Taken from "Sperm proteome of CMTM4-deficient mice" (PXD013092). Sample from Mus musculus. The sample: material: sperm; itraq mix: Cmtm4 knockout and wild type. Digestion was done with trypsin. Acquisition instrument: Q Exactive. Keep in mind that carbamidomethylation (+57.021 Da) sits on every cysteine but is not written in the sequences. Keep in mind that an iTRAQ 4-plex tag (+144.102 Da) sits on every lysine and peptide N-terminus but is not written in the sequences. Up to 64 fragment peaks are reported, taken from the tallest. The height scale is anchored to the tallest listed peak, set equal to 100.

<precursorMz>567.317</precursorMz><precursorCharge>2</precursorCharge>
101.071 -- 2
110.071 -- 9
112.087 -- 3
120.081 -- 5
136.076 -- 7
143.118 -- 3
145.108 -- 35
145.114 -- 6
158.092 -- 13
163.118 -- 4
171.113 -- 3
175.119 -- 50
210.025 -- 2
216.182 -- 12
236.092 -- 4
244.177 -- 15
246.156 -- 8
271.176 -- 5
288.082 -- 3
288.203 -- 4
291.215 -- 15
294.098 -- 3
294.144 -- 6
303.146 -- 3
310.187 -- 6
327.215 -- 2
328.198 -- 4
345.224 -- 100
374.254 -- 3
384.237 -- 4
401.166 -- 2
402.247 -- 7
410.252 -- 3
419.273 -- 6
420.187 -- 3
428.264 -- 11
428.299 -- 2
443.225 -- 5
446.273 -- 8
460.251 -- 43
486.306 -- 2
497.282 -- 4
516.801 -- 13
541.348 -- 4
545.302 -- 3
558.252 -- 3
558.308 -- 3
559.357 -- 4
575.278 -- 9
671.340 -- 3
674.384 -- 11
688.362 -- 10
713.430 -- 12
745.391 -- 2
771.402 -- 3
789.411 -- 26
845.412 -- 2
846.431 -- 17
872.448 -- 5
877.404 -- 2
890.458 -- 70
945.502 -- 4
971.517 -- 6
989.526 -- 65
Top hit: VTTLDN(deam)GLR - 98%
Chemical formula: C45[13C]3H84N13[15N]O17
Bonds covered: 8 of 8
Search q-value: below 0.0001
Order not fixed by the main ion series: none
Fragment ions: 112.087 imm. R-NH3; 143.118 int. GL-CO; 145.108 tag ion; 158.092 y1-NH3+; 171.113 int. GL; 175.119 y1+; 216.182 a1+; 244.177 b1+; 271.176 y2-NH3+; 288.082 int. DN(deam)G; 288.203 y2+; 327.215 b2-H2O+; 328.198 y3-NH3+; 345.224 b2+; 401.166 int. LDN(deam)G; 428.264 b3-H2O+; 443.225 y4-NH3+; 446.273 b3+; 460.251 y4+; 541.348 b4-H2O+; 558.252 y5-NH3+; 558.308 precursor-H2O++; 559.357 b4+; 575.278 y5+; 671.340 y6-NH3+; 674.384 b5+; 688.362 y6+; 771.402 b6-H2O+; 789.411 b6+; 846.431 b7+; 872.448 y8-H2O+; 890.458 y8+